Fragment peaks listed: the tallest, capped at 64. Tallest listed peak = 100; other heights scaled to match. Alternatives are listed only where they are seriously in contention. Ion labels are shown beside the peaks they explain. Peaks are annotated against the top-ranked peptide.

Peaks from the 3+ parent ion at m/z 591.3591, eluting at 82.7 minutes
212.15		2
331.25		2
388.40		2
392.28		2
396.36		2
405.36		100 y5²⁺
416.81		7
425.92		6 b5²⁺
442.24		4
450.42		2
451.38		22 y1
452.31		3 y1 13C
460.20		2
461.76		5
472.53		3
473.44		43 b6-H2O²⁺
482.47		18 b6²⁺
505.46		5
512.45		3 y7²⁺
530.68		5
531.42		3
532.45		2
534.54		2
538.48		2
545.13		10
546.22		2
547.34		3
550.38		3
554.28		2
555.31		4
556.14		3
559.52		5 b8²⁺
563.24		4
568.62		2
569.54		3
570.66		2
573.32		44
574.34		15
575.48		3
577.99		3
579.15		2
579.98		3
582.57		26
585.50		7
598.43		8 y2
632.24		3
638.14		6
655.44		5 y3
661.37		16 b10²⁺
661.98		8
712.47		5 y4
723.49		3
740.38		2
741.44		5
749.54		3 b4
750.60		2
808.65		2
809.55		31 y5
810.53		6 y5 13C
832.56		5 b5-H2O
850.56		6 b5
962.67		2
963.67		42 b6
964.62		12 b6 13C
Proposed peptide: [+304.2071]-ALPYTLPGGFK[+304.2071]
Confidence: very high
Chemical formula: C73[13C]14H136N14[15N]4O20; Bonds covered: 7 of 10; Protein match: Glycylpeptide N-tetradecanoyltransferase (Nmt, O61613); Organism: Drosophila melanogaster; Precursor neutral mass: 1771.055 Da; Order taken from the database: A1-Y4

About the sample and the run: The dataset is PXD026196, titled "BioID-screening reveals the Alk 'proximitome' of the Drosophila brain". Taxonomy: Drosophila melanogaster. Recorded for this sample: material: larval brain; extract: streptavidin pull-down of biotinylated proteins. For digestion, trypsin was used. These are CID spectra acquired on Orbitrap Fusion Lumos. Low-resolution MS/MS; allow 0.5 m/z on fragment masses.